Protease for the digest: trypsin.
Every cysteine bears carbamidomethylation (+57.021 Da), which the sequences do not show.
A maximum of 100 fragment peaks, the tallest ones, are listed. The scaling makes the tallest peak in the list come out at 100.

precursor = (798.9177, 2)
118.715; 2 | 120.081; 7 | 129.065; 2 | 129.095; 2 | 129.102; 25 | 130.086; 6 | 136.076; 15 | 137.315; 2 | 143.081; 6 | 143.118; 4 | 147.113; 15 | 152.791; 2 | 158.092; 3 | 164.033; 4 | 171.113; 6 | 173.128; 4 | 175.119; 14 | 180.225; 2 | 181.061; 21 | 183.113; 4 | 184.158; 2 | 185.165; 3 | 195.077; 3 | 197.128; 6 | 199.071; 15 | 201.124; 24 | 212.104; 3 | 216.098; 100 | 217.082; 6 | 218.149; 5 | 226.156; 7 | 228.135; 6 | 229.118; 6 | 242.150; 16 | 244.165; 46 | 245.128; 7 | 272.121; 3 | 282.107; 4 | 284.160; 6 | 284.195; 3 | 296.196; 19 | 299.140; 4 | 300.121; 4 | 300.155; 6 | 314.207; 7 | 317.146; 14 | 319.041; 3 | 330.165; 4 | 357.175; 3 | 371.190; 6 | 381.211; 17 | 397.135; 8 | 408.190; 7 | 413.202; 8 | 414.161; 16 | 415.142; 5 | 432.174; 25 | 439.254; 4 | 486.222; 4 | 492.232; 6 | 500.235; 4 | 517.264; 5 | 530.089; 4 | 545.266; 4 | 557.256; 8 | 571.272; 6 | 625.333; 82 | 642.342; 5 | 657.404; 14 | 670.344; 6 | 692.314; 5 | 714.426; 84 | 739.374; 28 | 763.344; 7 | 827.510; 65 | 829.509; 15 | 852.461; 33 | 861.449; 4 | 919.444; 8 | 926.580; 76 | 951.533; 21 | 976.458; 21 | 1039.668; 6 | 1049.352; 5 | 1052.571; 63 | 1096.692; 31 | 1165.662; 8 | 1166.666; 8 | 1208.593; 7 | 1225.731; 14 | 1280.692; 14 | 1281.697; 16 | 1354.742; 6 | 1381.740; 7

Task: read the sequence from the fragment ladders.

From precursor m/z 798.9177 and charge 2+, the neutral mass comes to 1595.821 Da.

y-ion series, C-terminus onward, starting at 19.018 (water plus a proton):
y1 147.113: +128.095 = K
y2 218.149: +71.036 = A
y3 381.211: +163.062 = Y
y5 625.333: +244.122 = a gap that may be F + P, or L/I + M (this step gives no order)
y6 739.374: +114.041 = N
y7 852.461: +113.087 = L/I
y8 951.533: +99.072 = V
y9 1052.571: +101.038 = T
y10 1165.662: +113.091 = L/I
y11 1280.692: +115.030 = D
y12 1381.740: +101.048 = T
Taking the last y ion from MH+ leaves 215.09 = a gap that may be N + T, or Q + S (this step gives no order)

b series (read from the N-terminus; start 1.007, a proton):
b2 216.098: +215.091 = a gap that may be N + T, or Q + S (this step gives no order)
b3 317.146: +101.048 = T
b4 432.174: +115.028 = D
b5 545.266: +113.092 = L/I

Combined: [gap 215.091]TDLTVLN[gap 244.122]YAK. These steps give only the mass of each gap. L stands for leucine or isoleucine, which have the same mass.

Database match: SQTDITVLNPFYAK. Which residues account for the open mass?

215.091 = SQ (calculated 215.091)
244.122 = PF (calculated 244.121)
Its calculated mass is 1595.820 Da, and the precursor gives 1595.821.

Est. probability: 99%
Peak identities: 216.10 [b2] | 625.33 [y5] | 1052.57 [y9] | 852.46 [y7] | 739.37 [y6] | 129.10 [y1-18] | 432.17 [b4] | 201.12 [y2-17] | 951.53 [y8] | 296.20 [internal ITV-18] | 381.21 [y3] | 1281.70 [y11 13C] | 414.16 [b4-18] | 136.08 [imm Y] | 199.07 [b2-17] | 147.11 [y1] | 317.15 [b3] | 1280.69 [y11] | 1166.67 [y10 13C] | 1165.66 [y10] | 245.13 [internal PF] | 1381.74 [y12] | 314.21 [internal ITV] | 120.08 [imm F] | 408.19 [internal PFY] | 229.12 [internal DI] | 228.14 [internal LN] | 217.08 [internal TD] | 130.09 [y1-17] | 415.14 [b4-17] | 218.15 [y2] | 517.26 [a5] | 545.27 [b5] | 299.14 [b3-18] | 330.17 [internal TDI] | 300.12 [b3-17] | 212.10 [internal NP]